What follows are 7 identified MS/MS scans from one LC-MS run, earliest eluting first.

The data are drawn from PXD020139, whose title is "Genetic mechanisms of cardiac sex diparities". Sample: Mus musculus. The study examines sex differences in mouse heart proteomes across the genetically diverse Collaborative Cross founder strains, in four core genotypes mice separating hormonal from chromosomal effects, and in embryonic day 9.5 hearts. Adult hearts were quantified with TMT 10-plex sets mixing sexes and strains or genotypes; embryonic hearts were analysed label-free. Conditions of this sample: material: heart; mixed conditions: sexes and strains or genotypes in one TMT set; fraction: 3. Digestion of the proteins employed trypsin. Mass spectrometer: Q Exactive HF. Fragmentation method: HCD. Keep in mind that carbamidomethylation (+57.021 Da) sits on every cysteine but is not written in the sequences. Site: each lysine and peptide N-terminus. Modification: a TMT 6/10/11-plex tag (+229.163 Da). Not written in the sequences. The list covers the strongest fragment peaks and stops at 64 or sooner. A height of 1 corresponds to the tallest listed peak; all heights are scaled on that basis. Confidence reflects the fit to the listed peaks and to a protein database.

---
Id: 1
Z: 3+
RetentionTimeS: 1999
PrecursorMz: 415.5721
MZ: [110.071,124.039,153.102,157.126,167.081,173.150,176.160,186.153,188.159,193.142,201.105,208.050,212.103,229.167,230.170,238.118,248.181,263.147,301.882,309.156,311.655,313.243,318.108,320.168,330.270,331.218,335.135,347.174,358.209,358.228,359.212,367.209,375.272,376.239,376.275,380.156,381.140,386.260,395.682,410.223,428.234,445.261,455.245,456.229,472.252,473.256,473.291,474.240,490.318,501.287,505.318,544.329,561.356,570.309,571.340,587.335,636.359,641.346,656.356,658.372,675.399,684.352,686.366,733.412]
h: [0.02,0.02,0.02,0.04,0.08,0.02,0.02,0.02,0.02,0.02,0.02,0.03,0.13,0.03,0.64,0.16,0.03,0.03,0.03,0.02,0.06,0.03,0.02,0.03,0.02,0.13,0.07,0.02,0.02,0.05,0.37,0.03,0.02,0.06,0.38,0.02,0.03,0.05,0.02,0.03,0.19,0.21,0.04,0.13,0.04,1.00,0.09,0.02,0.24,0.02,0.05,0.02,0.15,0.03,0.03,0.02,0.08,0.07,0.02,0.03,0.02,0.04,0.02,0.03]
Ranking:
- ENPNANK 0.99
Chemical formula: C47[13C]8H91N13[15N]2O17; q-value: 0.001; Source protein: Myosin-6 (Myh6, Q02566); Organism: Mus musculus; Observed mass: 1243.694 Da; Order taken from the database: none
Fragment annotation:
376.275: y1+
490.318: y2+
561.356: y3+
675.399: y4+
359.212: b1+
473.256: b2+
570.309: b3+
684.352: b4+
473.291: y2-NH3+
544.329: y3-NH3+
658.372: y4-NH3+
455.245: b2-H2O+
456.229: b2-NH3+
331.218: a1+
445.261: a2+
656.356: a4+
212.103: internal-NP
230.170: tag ion

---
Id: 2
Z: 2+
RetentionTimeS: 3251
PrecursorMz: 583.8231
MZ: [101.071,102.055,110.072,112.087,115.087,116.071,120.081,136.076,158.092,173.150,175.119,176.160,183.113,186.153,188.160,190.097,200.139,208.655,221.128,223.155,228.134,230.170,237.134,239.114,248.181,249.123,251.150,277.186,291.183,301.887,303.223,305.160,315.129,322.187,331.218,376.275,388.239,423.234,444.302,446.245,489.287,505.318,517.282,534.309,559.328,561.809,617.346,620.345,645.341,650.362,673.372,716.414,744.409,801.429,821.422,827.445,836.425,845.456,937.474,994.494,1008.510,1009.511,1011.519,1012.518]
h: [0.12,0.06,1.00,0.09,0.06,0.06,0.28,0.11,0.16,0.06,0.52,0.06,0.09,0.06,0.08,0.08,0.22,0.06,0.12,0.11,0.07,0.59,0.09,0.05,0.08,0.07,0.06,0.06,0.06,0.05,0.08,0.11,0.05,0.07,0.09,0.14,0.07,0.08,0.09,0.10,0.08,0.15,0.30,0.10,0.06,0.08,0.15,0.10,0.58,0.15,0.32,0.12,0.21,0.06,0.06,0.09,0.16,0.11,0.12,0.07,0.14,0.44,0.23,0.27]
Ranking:
- TGEQVTFR 0.99
Chemical formula: C48[13C]4H84N13[15N]O16; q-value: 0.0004; Observed mass: 1165.632 Da; Order taken from the database: none
Fragment annotation:
175.119: y1+
322.187: y2+
423.234: y3+
650.362: y5+
836.425: y7+
331.218: b1+
388.239: b2+
517.282: b3+
645.341: b4+
744.409: b5+
845.456: b6+
158.092: y1-NH3+
305.160: y2-NH3+
827.445: b6-H2O+
303.223: a1+
489.287: a3+
617.346: a4+
716.414: a5+
315.129: internal-GEQ
101.071: imm(Q)
102.055: imm(E)
112.087: imm(R-NH3)
120.081: imm(F)
230.170: tag ion

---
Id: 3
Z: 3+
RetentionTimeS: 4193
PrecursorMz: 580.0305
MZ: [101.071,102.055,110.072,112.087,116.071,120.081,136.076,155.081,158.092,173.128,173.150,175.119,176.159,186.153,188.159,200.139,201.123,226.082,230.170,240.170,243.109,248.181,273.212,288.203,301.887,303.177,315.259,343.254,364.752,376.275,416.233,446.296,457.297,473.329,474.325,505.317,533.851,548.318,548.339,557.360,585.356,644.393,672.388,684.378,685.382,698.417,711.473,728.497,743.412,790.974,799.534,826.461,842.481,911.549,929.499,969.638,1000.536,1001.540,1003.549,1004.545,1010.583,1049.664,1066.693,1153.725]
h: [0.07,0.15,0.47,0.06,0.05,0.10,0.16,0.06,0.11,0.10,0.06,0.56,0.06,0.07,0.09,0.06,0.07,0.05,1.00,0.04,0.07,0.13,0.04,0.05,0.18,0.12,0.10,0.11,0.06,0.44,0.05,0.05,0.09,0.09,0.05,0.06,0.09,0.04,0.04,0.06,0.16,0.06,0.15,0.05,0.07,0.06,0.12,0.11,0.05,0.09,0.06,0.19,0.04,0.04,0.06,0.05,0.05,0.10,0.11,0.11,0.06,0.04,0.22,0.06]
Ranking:
- LNQSPGLAPVKR 0.99
Chemical formula: C72[13C]8H138N20[15N]2O20; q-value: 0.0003; Source protein: Activity-dependent neuroprotector homeobox protein (Adnp, Q9Z103); Organism: Mus musculus; Observed mass: 1737.070 Da; Order taken from the database: P9-K11
Fragment annotation:
175.119: y1+
728.497: y4+
364.752: y4++
799.534: y5+
969.638: y7+
1066.693: y8+
533.851: y8++
1153.725: y9+
698.417: y11++
343.254: b1+
457.297: b2+
585.356: b3+
672.388: b4+
826.461: b6+
1010.583: b8+
158.092: y1-NH3+
711.473: y4-NH3+
1049.664: y8-NH3+
315.259: a1+
557.360: a3+
644.393: a4+
101.071: imm(Q)
112.087: imm(R-NH3)
230.170: tag ion

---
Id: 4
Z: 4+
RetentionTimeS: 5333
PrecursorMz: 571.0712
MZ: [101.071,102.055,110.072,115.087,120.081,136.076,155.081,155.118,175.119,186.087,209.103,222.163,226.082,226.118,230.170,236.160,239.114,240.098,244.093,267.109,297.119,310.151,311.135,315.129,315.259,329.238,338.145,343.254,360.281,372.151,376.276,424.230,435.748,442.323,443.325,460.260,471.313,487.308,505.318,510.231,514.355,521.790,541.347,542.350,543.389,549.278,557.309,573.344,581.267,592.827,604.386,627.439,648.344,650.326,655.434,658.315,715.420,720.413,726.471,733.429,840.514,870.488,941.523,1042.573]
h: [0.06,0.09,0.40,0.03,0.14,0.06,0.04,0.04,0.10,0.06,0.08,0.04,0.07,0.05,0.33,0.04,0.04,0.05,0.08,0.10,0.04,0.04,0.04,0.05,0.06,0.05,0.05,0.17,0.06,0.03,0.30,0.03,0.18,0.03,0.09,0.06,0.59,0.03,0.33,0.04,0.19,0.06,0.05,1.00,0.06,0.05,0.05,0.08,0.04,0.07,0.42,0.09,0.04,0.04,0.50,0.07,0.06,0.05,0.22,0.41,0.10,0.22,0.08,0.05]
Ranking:
- LQALANEQAATAHEVEK 0.99
Chemical formula: C93[13C]8H167N25[15N]2O32; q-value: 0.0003; Source protein: Kinectin 1 (Ktn1, F8VQC7); Organism: Mus musculus; Observed mass: 2280.256 Da; Order taken from the database: E7-Q8
Fragment annotation:
376.276: y1+
505.318: y2+
604.386: y3+
733.429: y4+
870.488: y5+
435.748: y5++
941.523: y6+
1042.573: y7+
521.790: y7++
557.309: y8++
592.827: y9++
343.254: b1+
471.313: b2+
542.350: b3+
655.434: b4+
726.471: b5+
840.514: b6+
487.308: y2-H2O+
715.420: y4-H2O+
648.344: y10-NH3++
315.259: a1+
514.355: a3+
627.439: a4+
186.087: internal-AN
209.103: internal-AH
226.082: internal-NE-H2O
239.114: internal-HE-CO
244.093: internal-NE
267.109: internal-HE
297.119: internal-ANE-H2O
310.151: internal-TAH
315.129: internal-ANE
338.145: internal-AHE
372.151: internal-NEQ
101.071: imm(Q)
102.055: imm(E)
110.072: imm(H)
230.170: tag ion

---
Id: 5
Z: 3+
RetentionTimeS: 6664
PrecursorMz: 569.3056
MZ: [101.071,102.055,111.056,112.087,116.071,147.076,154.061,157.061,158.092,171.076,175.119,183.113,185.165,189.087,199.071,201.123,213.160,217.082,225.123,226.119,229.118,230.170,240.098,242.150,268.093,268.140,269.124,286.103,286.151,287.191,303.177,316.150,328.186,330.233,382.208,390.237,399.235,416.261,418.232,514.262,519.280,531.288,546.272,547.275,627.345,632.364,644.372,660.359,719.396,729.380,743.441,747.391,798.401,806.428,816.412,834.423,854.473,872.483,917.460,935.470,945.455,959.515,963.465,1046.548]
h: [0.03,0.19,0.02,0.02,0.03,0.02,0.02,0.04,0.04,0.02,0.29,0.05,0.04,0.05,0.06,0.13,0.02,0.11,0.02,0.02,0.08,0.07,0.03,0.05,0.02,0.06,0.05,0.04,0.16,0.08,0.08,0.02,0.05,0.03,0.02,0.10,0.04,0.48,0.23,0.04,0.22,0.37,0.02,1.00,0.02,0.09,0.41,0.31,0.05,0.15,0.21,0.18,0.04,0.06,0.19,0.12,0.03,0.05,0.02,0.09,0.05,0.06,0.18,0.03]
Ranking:
- GMELSSEVLDIQR 0.99
Chemical formula: C69[13C]4H125N18[15N]O25S; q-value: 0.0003; Source protein: Nebulette (Nebl, Q0II04); Organism: Mus musculus; Observed mass: 1704.895 Da; Order taken from the database: none
Fragment annotation:
175.119: y1+
303.177: y2+
416.261: y3+
531.288: y4+
644.372: y5+
743.441: y6+
872.483: y7+
959.515: y8+
1046.548: y9+
287.191: b1+
418.232: b2+
547.275: b3+
660.359: b4+
747.391: b5+
834.423: b6+
963.465: b7+
158.092: y1-NH3+
286.151: y2-NH3+
399.235: y3-NH3+
514.262: y4-NH3+
627.345: y5-NH3+
854.473: y7-H2O+
729.380: b5-H2O+
816.412: b6-H2O+
945.455: b7-H2O+
390.237: a2+
519.280: a3+
632.364: a4+
719.396: a5+
806.428: a6+
935.470: a7+
183.113: internal-LS-H2O
185.165: internal-VL-CO
189.087: internal-SE-CO
199.071: internal-SE-H2O
201.123: internal-LS
213.160: internal-VL
217.082: internal-SE
229.118: internal-EV
242.150: internal-IQ
316.150: internal-SEV
328.186: internal-VLD
101.071: imm(Q)
102.055: imm(E)
112.087: imm(R-NH3)
230.170: tag ion

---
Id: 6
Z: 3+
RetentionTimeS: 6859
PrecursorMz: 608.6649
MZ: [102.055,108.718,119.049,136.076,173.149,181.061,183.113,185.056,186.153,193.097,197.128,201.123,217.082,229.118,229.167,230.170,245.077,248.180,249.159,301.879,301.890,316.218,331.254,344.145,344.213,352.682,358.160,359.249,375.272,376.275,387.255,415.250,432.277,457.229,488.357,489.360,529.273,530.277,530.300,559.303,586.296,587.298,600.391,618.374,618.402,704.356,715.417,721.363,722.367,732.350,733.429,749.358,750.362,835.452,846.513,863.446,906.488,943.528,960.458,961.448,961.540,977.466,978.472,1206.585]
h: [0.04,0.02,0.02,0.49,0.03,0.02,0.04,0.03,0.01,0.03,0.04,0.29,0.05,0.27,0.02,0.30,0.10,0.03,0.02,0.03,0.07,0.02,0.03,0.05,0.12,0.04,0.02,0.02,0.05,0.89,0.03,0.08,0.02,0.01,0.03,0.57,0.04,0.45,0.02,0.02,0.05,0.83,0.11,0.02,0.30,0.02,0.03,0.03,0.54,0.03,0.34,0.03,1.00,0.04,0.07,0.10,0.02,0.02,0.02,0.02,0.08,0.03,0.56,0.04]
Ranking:
- NADGYIDLDELK 0.99
Chemical formula: C75[13C]8H132N16[15N]2O27; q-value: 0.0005; Source protein: Troponin C, slow skeletal and cardiac muscles (Tnnc1, P19123); Organism: Mus musculus; Observed mass: 1822.973 Da; Order taken from the database: none
Fragment annotation:
376.275: y1+
489.360: y2+
618.402: y3+
733.429: y4+
846.513: y5+
961.540: y6+
344.213: b1+
415.250: b2+
530.277: b3+
587.298: b4+
750.362: b5+
863.446: b6+
978.472: b7+
1206.585: b9+
359.249: y1-NH3+
600.391: y3-H2O+
715.417: y4-H2O+
943.528: y6-H2O+
732.350: b5-H2O+
960.458: b7-H2O+
961.448: b7-NH3+
316.218: a1+
387.255: a2+
559.303: a4+
722.367: a5+
835.452: a6+
201.123: internal-ID-CO
217.082: internal-DE-CO
229.118: internal-ID
245.077: internal-DE
344.145: internal-DLD
358.160: internal-LDE
457.229: internal-IDLD
102.055: imm(E)
136.076: imm(Y)
230.170: tag ion

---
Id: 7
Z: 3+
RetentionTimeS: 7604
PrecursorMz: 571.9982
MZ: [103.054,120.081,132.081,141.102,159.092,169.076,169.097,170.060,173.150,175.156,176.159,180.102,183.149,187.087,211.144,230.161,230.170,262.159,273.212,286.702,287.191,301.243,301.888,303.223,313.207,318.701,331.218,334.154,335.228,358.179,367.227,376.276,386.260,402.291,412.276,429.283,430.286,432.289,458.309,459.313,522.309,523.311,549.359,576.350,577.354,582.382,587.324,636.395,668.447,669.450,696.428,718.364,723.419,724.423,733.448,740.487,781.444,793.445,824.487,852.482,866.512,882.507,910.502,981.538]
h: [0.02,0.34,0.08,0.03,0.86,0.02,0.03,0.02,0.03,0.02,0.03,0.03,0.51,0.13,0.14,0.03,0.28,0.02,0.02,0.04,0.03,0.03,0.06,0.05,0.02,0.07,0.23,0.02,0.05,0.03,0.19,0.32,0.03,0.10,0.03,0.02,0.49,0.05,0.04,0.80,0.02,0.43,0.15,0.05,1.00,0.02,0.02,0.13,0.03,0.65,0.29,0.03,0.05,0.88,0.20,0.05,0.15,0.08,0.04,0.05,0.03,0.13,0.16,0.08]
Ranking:
- TVFFWAPIM(ox)K 0.99
Chemical formula: C79[13C]8H130N14[15N]2O17S; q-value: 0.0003; Source protein: Mitochondrial pyruvate carrier 2 (Mpc2, Q9D023); Organism: Mus musculus; Observed mass: 1712.973 Da; Order taken from the database: none
Fragment annotation:
376.276: y1+
523.311: y2+
262.159: y2++
636.395: y3+
318.701: y3++
733.448: y4+
367.227: y4++
331.218: b1+
430.286: b2+
577.354: b3+
724.423: b4+
910.502: b5+
981.538: b6+
459.313: y2-CH4SO+
230.161: y2-CH4SO++
286.702: y3-CH4SO++
669.450: y4-CH4SO+
335.228: y4-CH4SO++
740.487: y5-CH4SO+
412.276: b2-H2O+
303.223: a1+
402.291: a2+
549.359: a3+
696.428: a4+
882.507: a5+
141.102: internal-AP-CO
169.097: internal-AP
183.149: internal-PI-CO
211.144: internal-PI
334.154: internal-FW
358.179: internal-PIM(ox)
120.081: imm(F)
159.092: imm(W)
230.170: tag ion